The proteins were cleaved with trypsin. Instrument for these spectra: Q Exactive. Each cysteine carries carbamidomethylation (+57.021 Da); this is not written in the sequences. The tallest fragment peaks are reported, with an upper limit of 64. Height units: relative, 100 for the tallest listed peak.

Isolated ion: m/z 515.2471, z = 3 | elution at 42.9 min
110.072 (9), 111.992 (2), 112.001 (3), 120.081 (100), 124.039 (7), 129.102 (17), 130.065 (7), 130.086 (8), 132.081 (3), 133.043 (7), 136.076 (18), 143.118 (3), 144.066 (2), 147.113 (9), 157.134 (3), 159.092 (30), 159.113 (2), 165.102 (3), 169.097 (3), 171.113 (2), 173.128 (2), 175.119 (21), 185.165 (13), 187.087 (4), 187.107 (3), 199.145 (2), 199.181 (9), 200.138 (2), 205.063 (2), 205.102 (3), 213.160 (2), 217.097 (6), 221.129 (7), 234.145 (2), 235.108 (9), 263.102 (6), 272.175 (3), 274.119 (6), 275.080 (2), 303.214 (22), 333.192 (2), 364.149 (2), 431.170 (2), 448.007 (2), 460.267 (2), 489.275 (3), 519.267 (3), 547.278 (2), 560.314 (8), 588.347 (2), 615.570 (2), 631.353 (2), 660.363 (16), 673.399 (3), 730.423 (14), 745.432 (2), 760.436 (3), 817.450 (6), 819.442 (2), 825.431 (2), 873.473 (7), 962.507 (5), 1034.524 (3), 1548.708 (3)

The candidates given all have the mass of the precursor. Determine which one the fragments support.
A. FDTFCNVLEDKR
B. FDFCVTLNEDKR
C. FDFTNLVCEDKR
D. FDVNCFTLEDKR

A, FDTFCNVLEDKR.

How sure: 0.99
Identified fragments: 120.081 imm F, 303.214 y2, 175.119 y1, 660.363 y5, 185.165 int VL-28, 235.108 a2, 873.473 y7, 133.043 imm C(cam), 263.102 b2, 213.160 int VL, 364.149 b3, 547.278 y4, 275.080 int CN
Another precursor seems to contribute: GGWGLAINSR (2+, m/z 515.78): 489.275 y4, 560.314 y5, 673.399 y6, 730.423 y7